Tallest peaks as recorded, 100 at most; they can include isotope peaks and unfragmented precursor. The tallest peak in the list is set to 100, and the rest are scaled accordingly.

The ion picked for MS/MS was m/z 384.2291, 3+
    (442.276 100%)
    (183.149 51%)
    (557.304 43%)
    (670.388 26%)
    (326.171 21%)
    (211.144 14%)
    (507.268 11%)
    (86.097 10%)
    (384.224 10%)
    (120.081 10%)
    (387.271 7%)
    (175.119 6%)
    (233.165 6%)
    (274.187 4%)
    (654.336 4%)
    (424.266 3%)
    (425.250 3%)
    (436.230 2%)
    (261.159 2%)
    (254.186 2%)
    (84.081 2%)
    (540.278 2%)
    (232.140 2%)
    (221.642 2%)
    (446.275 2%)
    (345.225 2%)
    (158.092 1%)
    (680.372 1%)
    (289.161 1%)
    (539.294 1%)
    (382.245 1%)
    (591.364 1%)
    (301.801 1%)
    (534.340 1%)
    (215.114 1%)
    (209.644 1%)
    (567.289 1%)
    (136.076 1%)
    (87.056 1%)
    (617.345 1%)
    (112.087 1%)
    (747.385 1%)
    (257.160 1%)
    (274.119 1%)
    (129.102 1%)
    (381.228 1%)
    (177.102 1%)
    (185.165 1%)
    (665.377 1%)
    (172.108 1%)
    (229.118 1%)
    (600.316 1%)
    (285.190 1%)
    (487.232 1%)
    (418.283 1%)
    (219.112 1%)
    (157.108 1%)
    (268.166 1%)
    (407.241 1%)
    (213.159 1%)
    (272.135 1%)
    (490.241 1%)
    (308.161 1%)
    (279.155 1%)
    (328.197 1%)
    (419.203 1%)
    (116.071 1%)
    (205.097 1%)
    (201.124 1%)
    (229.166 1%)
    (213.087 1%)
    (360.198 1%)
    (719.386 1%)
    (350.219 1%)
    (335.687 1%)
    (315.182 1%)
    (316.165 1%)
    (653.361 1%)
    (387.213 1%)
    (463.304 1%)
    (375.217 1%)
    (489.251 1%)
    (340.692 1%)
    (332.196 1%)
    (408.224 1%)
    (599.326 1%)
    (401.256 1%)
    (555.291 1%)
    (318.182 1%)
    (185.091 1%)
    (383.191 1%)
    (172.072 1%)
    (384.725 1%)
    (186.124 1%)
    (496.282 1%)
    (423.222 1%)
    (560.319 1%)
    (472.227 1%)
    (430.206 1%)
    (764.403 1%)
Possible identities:
1. KGFINGFIVR	90%
PTMs: none
Formula: C55H87N15O12
Monoisotopic mass: 1149.6659 Da
Mass error: -0.3 ppm
Share of listed intensity explained: 13%
Bond coverage: 7 of 9
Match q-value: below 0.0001
Order taken from the database: K1-G2, F3-I4
Identified fragments:
- y1, 175.119
- y2, 274.187
- y3, 387.271
- y4, 534.340
- y5, 591.364
- b2, 186.124
- b4, 446.275
- b5, 560.319
- b6, 617.345
- b7, 764.403
- y1-H2O, 157.108
- y1-NH3, 158.092
- y2-NH3, 257.160
- b3-H2O, 315.182
- b3-NH3, 316.165
- b6-H2O, 599.326
- b6-NH3, 600.316
- b7-NH3, 747.385
- a4, 418.283
- K-NH3 immonium, 84.081
- L/I immonium, 86.097
- N immonium, 87.056
- R-NH3 immonium, 112.087
- F immonium, 120.081
Apparently also in the isolation window: LFAFGGR, 2+, precursor 384.21. Ions: y2 232.140, b2 261.159, y3 289.161, b3 332.196, y4 436.230, y5 507.268, y6 654.336

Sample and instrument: The analysed material came from Sordaria macrospora. Experimental condition: strain: R19027 (wild type); genotype: wild type; genome: PRJNA391581; material: mycelium; time: 7 days; medium: BMM liquid medium; method: trypsin digestion, pH 8. Digestion of the proteins employed trypsin.